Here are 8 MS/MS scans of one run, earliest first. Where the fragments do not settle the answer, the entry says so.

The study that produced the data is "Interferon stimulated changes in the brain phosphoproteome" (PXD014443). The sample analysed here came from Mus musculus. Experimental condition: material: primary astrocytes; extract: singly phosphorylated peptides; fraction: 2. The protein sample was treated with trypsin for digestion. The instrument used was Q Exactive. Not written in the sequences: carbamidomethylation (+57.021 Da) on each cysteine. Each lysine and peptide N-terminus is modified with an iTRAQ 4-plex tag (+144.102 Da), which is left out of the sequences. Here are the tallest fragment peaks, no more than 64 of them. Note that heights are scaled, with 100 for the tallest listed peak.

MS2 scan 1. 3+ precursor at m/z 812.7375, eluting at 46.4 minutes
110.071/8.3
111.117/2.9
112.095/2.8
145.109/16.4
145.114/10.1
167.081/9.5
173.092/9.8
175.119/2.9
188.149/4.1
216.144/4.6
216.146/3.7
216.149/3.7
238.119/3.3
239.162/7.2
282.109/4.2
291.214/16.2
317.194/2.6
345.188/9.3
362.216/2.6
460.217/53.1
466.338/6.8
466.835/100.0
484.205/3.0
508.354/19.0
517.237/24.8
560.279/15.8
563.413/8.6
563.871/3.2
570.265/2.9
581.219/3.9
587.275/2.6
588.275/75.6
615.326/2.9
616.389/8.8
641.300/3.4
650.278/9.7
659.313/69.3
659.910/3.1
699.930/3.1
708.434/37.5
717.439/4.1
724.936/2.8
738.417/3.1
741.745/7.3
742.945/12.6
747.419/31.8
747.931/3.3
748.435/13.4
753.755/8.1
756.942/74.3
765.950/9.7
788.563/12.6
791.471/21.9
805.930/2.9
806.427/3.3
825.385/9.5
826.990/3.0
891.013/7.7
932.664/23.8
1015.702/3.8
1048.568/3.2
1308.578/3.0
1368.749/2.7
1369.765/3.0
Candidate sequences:
1. AEDGAAPS(ph)PSSET(ph)PKKK (98%)
Precursor mass error: +3.0 ppm
Bonds covered: 9 of 16
Peak assignments: y4(2+) = 466.835; b5 = 588.275; b6 = 659.313; b3 = 460.217; y9-H3PO4(2+) = 708.434; b4 = 517.237; y4 = 932.664; y5-H3PO4(2+) = 508.354; whole tag = 145.109; y1 = 291.214; a5 = 560.279; b8-H3PO4 = 825.385; b2 = 345.188; y7-H3PO4(2+) = 616.389; y2 = 563.413; a1 = 188.149; y5-H3PO4 = 1015.702; b1 = 216.146; b6-H2O = 641.300; y8-H3PO4(2+) = 659.910; b5-H2O = 570.265; a2 = 317.194

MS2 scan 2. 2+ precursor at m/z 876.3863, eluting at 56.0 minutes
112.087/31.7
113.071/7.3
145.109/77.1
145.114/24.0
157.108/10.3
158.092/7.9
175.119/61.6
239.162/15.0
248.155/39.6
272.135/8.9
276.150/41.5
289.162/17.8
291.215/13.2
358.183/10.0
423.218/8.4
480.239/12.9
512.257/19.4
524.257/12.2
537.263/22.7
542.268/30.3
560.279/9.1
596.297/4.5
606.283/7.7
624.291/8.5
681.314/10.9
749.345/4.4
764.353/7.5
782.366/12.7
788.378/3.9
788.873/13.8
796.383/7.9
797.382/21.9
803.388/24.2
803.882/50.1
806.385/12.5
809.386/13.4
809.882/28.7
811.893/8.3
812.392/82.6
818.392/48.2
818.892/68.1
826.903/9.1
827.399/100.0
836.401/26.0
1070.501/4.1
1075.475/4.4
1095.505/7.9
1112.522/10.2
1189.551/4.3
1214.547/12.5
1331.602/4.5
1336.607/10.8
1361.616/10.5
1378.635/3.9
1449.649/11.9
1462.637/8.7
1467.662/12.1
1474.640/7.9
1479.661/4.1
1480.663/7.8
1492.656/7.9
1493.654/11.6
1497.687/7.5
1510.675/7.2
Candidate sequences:
1. MFGGSGTSSRPSS(ph)NR (90%)
2. MFGGSGTSSRPS(ph)SNR (10%)
Precursor mass error: +0.0 ppm
Bonds covered: 10 of 14
Peak assignments under the best match: precursor-H3PO4(2+) = 827.399; whole tag = 145.109; y1 = 175.119; b1 = 276.150; a1 = 248.155; immonium R-NH3 = 112.087; y5-H3PO4 = 542.268; b4 = 537.263; y2 = 289.162; b3 = 480.239; b7 = 782.366; b6 = 681.314; y1-H2O = 157.108; b10 = 1112.522; y3-H3PO4 = 358.183; y2-NH3 = 272.135; b5 = 624.291; b2 = 423.218; b10-NH3 = 1095.505; y1-NH3 = 158.092; b5-H2O = 606.283; b7-H2O = 764.353; a5 = 596.297; y14-H3PO4 = 1378.635

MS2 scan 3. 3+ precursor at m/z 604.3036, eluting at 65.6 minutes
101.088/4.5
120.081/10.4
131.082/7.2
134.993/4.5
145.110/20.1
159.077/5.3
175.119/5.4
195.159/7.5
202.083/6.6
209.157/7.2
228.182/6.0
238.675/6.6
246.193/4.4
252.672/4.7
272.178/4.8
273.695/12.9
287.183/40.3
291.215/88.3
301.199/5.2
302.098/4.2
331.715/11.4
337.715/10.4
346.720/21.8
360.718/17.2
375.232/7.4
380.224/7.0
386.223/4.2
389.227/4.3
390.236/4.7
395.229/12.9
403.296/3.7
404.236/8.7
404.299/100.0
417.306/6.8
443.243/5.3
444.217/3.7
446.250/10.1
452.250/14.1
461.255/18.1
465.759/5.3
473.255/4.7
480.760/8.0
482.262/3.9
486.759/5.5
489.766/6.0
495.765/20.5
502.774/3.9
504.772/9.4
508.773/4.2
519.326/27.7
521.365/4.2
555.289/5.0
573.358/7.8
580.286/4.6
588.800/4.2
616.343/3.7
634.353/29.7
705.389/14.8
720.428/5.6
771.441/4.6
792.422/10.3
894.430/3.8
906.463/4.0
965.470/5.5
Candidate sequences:
1. KSS(ph)FSNSADDIK (95%)
Precursor mass error: +0.8 ppm
Bonds covered: 9 of 11
Peak assignments: y2 = 404.299; y1 = 291.215; b3-H3PO4(2+) = 287.183; y4 = 634.353; y3 = 519.326; whole tag = 145.110; b6-H3PO4(2+) = 461.255; b4-H3PO4(2+) = 360.718; y5 = 705.389; immonium F = 120.081; y6 = 792.422; b7-H3PO4(2+) = 504.772; b5-H3PO4(2+) = 404.236; b3-H3PO4 = 573.358; internal SA-CO = 131.082; b1(2+) = 209.157; b1 = 417.306; internal SN = 202.083; b4-H3PO4 = 720.428; internal SA = 159.077; b2(2+) = 252.672; internal ADD = 302.098; y7 = 906.463; b5-H2O(2+) = 444.217; y4-H2O = 616.343

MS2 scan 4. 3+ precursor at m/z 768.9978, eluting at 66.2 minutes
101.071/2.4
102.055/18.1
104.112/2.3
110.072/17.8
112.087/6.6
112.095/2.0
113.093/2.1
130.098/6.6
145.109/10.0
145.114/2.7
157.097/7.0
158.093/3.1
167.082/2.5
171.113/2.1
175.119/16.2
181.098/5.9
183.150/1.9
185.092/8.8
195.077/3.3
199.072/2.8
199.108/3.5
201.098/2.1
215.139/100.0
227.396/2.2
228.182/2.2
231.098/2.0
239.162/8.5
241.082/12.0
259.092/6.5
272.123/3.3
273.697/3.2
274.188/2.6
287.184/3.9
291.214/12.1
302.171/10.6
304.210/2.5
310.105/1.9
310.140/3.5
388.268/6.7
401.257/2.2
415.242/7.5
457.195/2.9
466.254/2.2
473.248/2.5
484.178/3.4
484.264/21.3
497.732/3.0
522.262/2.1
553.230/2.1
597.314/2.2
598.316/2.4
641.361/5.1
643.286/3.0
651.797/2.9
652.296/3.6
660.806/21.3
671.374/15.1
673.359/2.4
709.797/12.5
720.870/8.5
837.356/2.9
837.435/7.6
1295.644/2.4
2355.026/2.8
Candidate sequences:
1. AAQS(ph)PQQHSSGDPTEEESPV (85%)
Precursor mass error: +2.2 ppm
Bonds covered: 5 of 19
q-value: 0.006
Peak assignments: y2 = 215.139; b4-H3PO4 = 484.264; b12-H3PO4(2+) = 660.806; immonium E = 102.055; immonium H = 110.072; b12(2+) = 709.797; internal EE-H2O = 241.082; y3 = 302.171; whole tag = 145.109; internal SP = 185.092; b7-H3PO4 = 837.435; b3 = 415.242; internal SP-CO = 157.097; internal EE = 259.092; internal PT-H2O = 181.098; b2 = 287.184; internal PT = 199.108; internal PTEE = 457.195; internal SP-H2O = 167.082; immonium Q = 101.071; internal PT-CO = 171.113; internal TE = 231.098

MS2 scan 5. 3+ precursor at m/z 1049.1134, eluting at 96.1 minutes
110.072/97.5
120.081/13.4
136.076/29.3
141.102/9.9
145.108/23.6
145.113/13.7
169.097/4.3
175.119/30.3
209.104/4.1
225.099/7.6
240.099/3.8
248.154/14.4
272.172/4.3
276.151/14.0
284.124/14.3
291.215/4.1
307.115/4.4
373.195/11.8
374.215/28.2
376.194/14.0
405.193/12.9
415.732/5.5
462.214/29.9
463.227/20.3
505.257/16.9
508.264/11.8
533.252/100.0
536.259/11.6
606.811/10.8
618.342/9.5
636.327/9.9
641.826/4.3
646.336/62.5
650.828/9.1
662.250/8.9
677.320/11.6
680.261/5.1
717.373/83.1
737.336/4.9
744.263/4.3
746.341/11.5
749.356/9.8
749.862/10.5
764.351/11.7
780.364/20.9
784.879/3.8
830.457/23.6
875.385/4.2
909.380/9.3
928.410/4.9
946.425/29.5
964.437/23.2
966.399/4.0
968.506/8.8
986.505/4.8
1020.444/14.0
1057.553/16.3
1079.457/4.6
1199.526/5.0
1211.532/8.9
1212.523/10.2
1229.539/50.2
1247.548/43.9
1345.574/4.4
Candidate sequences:
1. MEGAIAISSAHS(ph)M(ox)DAADPADAESSSEGAAR (40%)
2. MEGAIAISS(ph)AHSM(ox)DAADPADAESSSEGAAR (30%)
3. MEGAIAIS(ph)SAHSM(ox)DAADPADAESSSEGAAR (25%)
Peak assignments under the best match: b4 = 533.252; immonium H = 110.072; b6 = 717.373; b5 = 646.336; y13-H2O = 1229.539; y13 = 1247.548; y1 = 175.119; b3 = 462.214; y10-H2O = 946.425; y4 = 374.215; b7 = 830.457; whole tag = 145.108; y10 = 964.437; a4 = 505.257; b10-H2O = 1057.553; a1 = 248.154; internal ADP = 284.124; b1 = 276.151; b2 = 405.193; y8 = 764.351; y7 = 677.320; y8-H2O = 746.341; b11(2+) = 606.811; internal PA-CO = 141.102; a5 = 618.342; b9-H2O = 986.505; y11 = 1079.457; internal PA = 169.097; y9-H2O = 875.385; internal AH = 209.104

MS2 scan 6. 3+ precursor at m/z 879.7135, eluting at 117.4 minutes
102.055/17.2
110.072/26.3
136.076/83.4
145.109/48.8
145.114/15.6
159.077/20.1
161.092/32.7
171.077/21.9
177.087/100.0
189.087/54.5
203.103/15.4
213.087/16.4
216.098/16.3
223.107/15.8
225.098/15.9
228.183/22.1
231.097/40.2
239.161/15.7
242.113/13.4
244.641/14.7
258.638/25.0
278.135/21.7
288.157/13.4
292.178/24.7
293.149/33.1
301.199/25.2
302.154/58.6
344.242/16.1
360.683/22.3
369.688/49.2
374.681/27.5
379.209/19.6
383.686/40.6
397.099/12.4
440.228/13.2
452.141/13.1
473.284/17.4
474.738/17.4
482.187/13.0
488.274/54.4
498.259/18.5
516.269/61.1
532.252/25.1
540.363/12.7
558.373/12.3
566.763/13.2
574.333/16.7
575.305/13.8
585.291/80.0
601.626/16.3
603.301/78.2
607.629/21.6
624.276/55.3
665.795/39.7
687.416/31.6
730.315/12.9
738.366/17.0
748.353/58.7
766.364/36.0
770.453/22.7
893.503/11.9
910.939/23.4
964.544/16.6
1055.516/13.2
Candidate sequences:
1. FSHSYLS(ph)DS(ph)DTEAKLTETSA (55%)
2. FSHSYLS(ph)DSDT(ph)EAKLTETSA (40%)
Peak assignments under the best match: y2 = 177.087; immonium Y = 136.076; b4-H2O = 585.291; b4 = 603.301; b3 = 516.269; b5-H2O = 748.353; b4(2+) = 302.154; internal TS = 189.087; a3 = 488.274; whole tag = 145.109; b5(2+) = 383.686; internal TE = 231.097; b5 = 766.364; b4-H2O(2+) = 293.149; internal TS-CO = 161.092; b5-H2O(2+) = 374.681; immonium H = 110.072; b8-H3PO4(2+) = 532.252; b3(2+) = 258.638; b1 = 292.178; internal TS-H2O = 171.077; y3 = 278.135; y2-H2O = 159.077; b2 = 379.209; b3-H2O = 498.259; internal EAK = 473.284; b7-H3PO4(2+) = 474.738; immonium E = 102.055; a5 = 738.366; internal TEAK = 574.333; y8 = 964.544; internal TE-H2O = 213.087; internal AK = 344.242; internal SH = 225.098; internal TE-CO = 203.103; a4 = 575.305; b6(2+) = 440.228; y12-NH3(2+) = 730.315; internal AKLT = 558.373; y7 = 893.503

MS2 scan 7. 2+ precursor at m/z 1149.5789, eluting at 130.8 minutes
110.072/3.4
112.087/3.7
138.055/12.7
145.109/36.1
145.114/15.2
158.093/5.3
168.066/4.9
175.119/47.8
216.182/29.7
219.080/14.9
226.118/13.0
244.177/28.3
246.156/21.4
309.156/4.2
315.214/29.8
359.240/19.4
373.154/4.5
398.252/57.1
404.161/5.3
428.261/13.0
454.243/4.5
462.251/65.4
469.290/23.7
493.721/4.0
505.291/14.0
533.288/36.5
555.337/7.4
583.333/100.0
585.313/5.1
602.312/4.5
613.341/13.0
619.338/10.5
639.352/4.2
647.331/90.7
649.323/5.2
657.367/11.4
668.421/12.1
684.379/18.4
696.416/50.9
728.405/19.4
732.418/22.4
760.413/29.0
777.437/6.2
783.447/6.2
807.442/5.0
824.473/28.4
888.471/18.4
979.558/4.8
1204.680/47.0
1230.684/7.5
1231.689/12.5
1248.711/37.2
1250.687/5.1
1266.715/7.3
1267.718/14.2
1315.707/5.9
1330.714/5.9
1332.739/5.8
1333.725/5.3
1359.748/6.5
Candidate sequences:
1. VAM(ox)ANIQPQM(ox)LVAGATS(ph)IAR (95%)
Precursor mass error: +1.6 ppm
Bonds covered: 10 of 19
Peak assignments: b5-CH4SO = 583.333; b5 = 647.331; b3 = 462.251; b3-CH4SO = 398.252; b6-CH4SO = 696.416; y1 = 175.119; b4 = 533.288; whole tag = 145.109; b2 = 315.214; a1 = 216.182; b6 = 760.413; b7-CH4SO = 824.473; b1 = 244.177; b4-CH4SO = 469.290; a6 = 732.418; y2 = 246.156; y8-H3PO4 = 728.405; y3 = 359.240; b7 = 888.471; internal AM(ox) = 219.080; a4 = 505.291; internal QP = 226.118; y4-H3PO4 = 428.261; y7-H3PO4 = 657.367; a5 = 619.338; internal AM(ox)AN = 404.161; y1-NH3 = 158.093; internal PQM(ox) = 373.154; immonium R-NH3 = 112.087

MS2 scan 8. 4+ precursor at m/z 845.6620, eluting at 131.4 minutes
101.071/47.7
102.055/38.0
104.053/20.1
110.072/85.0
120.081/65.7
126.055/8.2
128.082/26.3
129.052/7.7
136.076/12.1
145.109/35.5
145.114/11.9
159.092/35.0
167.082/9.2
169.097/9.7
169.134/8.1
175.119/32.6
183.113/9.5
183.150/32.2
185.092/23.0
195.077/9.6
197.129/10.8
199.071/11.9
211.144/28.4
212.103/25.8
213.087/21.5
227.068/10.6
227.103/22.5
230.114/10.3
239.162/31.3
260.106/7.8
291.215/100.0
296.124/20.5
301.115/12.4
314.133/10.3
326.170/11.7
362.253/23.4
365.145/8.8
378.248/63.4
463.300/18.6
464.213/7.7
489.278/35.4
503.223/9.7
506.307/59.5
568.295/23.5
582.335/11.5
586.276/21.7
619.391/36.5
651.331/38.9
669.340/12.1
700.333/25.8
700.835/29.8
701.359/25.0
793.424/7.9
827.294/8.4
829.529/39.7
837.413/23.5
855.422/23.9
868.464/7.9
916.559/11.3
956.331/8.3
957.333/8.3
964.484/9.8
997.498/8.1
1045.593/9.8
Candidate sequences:
1. GHTQTWPDTSS(ph)PEVMQTQVESPLLQSK (55%)
2. GHTQTWPDTS(ph)SPEVMQTQVESPLLQSK (15%)
3. GHTQTWPDT(ph)SSPEVMQTQVESPLLQSK (10%)
Peak assignments under the best match: y1 = 291.215; immonium H = 110.072; y2 = 378.248; y3 = 506.307; immonium Q = 101.071; y6 = 829.529; b5-H2O = 651.331; immonium E = 102.055; y4 = 619.391; whole tag = 145.109; y3-NH3 = 489.278; immonium W = 159.092; internal PL-CO = 183.150; internal PL = 211.144; internal TQ-H2O = 212.103; b6 = 855.422; b6-H2O = 837.413; b4 = 568.295; internal SP = 185.092; internal PE = 227.103; internal PD = 213.087; internal PDT-H2O = 296.124; immonium M = 104.053; b5 = 669.340; b5-H2O(2+) = 326.170; y7 = 916.559; internal PDT = 314.133; internal TQ = 230.114; y8 = 1045.593; internal SP-H2O = 167.082; internal MQ = 260.106